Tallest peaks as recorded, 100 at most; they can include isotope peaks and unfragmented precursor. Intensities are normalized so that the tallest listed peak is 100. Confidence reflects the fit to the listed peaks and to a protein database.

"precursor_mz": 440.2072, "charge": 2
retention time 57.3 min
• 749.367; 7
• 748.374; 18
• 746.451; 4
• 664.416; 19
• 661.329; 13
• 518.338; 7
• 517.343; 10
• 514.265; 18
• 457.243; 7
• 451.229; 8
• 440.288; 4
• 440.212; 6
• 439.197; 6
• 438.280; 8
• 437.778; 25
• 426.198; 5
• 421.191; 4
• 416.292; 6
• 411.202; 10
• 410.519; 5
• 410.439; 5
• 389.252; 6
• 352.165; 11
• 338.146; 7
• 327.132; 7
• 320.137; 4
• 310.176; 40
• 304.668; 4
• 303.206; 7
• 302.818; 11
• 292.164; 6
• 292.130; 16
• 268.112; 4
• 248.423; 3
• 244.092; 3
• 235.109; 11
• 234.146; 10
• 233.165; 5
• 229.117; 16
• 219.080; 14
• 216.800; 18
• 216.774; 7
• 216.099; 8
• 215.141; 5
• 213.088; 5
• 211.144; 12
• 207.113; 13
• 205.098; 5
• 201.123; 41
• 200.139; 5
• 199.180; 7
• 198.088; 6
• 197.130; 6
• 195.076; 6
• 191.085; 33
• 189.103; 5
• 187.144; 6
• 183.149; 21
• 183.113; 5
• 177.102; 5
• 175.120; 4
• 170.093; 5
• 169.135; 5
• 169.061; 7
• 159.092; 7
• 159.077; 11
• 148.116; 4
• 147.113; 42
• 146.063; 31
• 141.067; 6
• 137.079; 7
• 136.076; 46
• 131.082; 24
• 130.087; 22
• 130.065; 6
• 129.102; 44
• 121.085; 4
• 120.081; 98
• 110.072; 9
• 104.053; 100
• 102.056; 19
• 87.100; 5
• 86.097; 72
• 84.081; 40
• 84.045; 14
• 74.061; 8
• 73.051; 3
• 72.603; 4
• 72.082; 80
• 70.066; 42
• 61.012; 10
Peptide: MSFGFYK (firm)
Mass error: +0.2 ppm
Share of listed intensity explained: 41%
Marked peaks: y1 = 147.113, y2 = 310.176, y3 = 457.243, y4 = 514.265, y5 = 661.329, b2 = 219.080, y1-H2O = 129.102, y1-NH3 = 130.087, y2-H2O = 292.164, a2 = 191.085, int SFG = 292.130, int FGF = 352.165, int SFGF = 439.197, K-NH3 immonium = 84.081, M immonium = 104.053, F immonium = 120.081, Y immonium = 136.076, F immonium+i = 121.085, Y immonium+i = 137.079, y1+i = 148.116

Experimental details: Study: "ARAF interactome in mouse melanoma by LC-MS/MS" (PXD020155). Sample source (organism): Mus musculus. Conditions of this sample: strain: NRAS-mutated mouse melanoma cells; material: cultured melanoma cells; medium: HAM F-12 with 10% fetal bovine serum; extract: anti-ARAF immunoprecipitation, on-bead tryptic digest. Protease: trypsin. MS instrument: Q Exactive HF-X | fragmentation: HCD.